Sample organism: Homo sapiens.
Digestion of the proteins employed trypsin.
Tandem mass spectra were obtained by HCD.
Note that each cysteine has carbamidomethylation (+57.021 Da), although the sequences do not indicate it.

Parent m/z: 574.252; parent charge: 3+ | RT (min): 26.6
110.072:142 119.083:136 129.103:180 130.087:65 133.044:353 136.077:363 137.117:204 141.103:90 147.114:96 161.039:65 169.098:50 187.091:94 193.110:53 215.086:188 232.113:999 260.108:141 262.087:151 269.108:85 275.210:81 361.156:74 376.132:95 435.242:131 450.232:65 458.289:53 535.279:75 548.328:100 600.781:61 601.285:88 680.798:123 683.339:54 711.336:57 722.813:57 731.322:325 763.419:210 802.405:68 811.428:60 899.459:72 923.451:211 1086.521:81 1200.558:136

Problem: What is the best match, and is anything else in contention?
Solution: CVTCNYCSQLCKK
P(correct): 99%

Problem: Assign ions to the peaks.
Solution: 147.114 y1 | 275.210 y2 | 435.242 y3 | 548.328 y4 | 763.419 y6 | 923.451 y7 | 1086.521 y8 | 1200.558 y9 | 600.781 y9++ | 680.798 y10++ | 731.322 y11++ | 260.108 b2 | 361.156 b3 | 129.103 y1-H2O | 130.087 y1-NH3 | 722.813 y11-NH3++ | 133.044 a1 | 232.113 a2 | 262.087 internal-TC | 376.132 internal-TCN | 136.077 imm Y | 601.285 y9++ isotope

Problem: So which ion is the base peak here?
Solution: m/z 232.113 is labelled a2, which refers to the first 2 residues (CV), charge 1+, minus CO.

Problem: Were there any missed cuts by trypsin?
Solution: 1 skipped, after K12.

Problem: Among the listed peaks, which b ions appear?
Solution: b2 and b3.

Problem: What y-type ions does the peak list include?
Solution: y1, y2, y3, y4, y6, y7, y8, y9, y10 and y11.